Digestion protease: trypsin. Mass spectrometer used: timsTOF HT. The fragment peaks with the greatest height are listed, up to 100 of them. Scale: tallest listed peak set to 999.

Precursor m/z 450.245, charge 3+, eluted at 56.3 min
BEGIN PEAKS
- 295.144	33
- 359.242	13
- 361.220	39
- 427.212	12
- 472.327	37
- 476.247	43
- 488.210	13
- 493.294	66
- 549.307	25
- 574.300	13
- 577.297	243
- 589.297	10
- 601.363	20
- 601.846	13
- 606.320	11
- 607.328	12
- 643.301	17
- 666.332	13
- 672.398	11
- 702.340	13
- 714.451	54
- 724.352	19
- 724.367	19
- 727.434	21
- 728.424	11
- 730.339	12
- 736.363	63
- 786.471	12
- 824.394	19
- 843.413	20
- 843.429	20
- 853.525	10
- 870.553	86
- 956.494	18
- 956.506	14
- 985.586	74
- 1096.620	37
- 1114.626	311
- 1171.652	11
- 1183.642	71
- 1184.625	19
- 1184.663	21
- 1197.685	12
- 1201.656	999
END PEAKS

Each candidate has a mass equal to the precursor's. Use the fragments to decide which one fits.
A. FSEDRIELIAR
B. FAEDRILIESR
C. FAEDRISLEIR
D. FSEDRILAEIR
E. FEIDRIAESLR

It's A: FSEDRIELIAR. Matched ions (b and y): 9 for A, 1 for B, 1 for C, 7 for D and 1 for E.

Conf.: almost certain
Ions assigned:
y10+ 1201.656
y9+ 1114.626
y7+ 870.553
y8+ 985.586
y10-H2O+ 1183.642
y8++ 493.294
y6+ 714.451
y4+ 472.327
y9-H2O+ 1096.620
y9-NH3++ 549.307
y5+ 601.363
y10-NH3+ 1184.625
y3+ 359.242
SEDR internal 488.210
y7-NH3+ 853.525